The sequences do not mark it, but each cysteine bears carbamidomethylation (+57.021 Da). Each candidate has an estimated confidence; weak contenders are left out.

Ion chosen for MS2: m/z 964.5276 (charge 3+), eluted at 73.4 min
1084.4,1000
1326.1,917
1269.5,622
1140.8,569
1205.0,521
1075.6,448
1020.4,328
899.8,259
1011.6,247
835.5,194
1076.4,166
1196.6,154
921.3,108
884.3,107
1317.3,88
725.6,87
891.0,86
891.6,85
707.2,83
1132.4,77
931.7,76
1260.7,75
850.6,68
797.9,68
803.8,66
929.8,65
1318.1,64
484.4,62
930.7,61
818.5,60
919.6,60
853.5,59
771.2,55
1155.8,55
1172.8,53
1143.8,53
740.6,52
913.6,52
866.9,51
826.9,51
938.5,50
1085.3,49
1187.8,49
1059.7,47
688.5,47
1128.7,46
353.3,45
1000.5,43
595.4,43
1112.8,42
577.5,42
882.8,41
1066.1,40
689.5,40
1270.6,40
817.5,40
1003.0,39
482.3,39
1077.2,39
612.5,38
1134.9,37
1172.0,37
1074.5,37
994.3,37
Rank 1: LQLEQIQQLQQQLQLQ[+0.9840]LEEQKQR
Reliability: 35%
Other candidates: LQLEQIQQLQQQLQLQLEEQ[+0.9840]KQR, 25%; LQLEQIQQLQQQLQLQLEEQKQ[+0.9840]R, 25%
From protein: Protein bassoon (Bsn, O88737)
Location: 2458-2480
Species: Mus musculus
Observed mass: 2890.561 Da
What each peak is, taking the likeliest candidate:
ion	m/z
y5	688.5
y6	817.5
y8	1059.7
y9	1172.8
y14^2	899.8
y16^2	1020.4
y17^2	1084.4
y18^2	1140.8
y19^2	1205.0
y20^2	1269.5
y21^2	1326.1
y21^3	884.3
b4	484.4
b5	612.5
b6	725.6
b7	853.5
y11^2 or b6-H2O	707.2
y13^2 or b7-H2O	835.5

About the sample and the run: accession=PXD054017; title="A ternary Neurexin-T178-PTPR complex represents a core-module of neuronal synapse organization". Organisms in this study: Mus musculus and Rattus norvegicus. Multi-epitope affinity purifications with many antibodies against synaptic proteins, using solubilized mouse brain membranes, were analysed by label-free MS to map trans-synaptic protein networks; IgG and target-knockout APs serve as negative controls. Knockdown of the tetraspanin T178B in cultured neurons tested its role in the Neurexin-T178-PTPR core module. Recorded for this sample: material: brain membrane fraction; treatment: affinity purification with anti-RTN4R; method: Orbitrap Elite, CID top10. Proteins were cut into peptides with trypsin. Fragments were measured at unit resolution, so match them within 0.5 m/z.